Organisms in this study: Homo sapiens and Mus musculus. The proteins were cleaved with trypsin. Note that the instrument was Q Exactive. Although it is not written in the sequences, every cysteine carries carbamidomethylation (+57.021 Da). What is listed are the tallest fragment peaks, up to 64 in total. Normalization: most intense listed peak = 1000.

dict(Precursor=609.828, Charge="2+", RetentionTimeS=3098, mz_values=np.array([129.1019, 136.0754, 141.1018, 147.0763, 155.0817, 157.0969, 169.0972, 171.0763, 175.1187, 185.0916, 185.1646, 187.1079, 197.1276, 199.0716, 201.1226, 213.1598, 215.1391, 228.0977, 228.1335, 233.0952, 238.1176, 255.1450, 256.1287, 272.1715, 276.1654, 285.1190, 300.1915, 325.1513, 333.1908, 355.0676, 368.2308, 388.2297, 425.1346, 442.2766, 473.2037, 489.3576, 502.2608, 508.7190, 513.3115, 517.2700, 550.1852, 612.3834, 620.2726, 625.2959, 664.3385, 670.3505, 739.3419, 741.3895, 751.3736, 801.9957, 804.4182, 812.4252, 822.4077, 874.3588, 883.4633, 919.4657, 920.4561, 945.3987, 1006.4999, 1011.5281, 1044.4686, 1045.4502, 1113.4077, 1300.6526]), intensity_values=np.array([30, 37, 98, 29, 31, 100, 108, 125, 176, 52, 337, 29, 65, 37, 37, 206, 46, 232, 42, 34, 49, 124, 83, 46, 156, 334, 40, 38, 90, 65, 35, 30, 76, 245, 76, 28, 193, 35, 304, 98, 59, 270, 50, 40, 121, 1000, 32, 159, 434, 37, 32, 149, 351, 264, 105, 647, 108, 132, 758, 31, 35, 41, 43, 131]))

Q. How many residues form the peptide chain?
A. It has 11 residues.

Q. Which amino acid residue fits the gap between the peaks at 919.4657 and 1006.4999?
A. It works out to 87.0342, which fits serine (S) (residue mass 87.0320).

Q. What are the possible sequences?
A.
1) LVSPASFENVR, 99%

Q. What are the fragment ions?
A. 175.12 -> y1 | 185.16 -> a2 | 213.16 -> b2 | 238.12 -> SPA-H2O internal | 256.13 -> SPA internal | 300.19 -> b3 | 388.23 -> y3 | 517.27 -> y4 | 664.34 -> y5 | 751.37 -> y6 | 822.41 -> y7 | 919.47 -> y8 | 1006.50 -> y9